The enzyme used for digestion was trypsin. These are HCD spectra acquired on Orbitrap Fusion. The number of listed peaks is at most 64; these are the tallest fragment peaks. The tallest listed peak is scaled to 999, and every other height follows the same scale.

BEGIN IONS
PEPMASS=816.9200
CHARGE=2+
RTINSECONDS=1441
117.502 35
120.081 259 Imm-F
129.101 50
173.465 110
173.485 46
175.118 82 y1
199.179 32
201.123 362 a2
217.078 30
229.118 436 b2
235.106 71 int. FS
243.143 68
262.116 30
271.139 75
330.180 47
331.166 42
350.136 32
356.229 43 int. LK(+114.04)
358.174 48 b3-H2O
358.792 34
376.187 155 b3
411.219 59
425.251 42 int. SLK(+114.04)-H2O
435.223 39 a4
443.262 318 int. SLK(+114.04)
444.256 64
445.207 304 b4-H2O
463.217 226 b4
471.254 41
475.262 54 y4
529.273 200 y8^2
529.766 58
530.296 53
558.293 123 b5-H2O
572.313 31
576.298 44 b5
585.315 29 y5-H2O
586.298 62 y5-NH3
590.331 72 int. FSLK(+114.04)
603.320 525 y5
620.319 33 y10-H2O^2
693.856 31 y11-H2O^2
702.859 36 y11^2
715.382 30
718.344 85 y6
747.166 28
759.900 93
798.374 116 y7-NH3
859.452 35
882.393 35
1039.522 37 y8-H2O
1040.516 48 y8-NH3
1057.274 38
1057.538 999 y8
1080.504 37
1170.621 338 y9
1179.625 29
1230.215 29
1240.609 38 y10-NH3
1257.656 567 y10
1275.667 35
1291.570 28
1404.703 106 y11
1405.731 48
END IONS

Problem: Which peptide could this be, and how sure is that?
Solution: DLFSLK(+114.04)PDQSNVR
Estimated confidence: near certain
Also possible: none in contention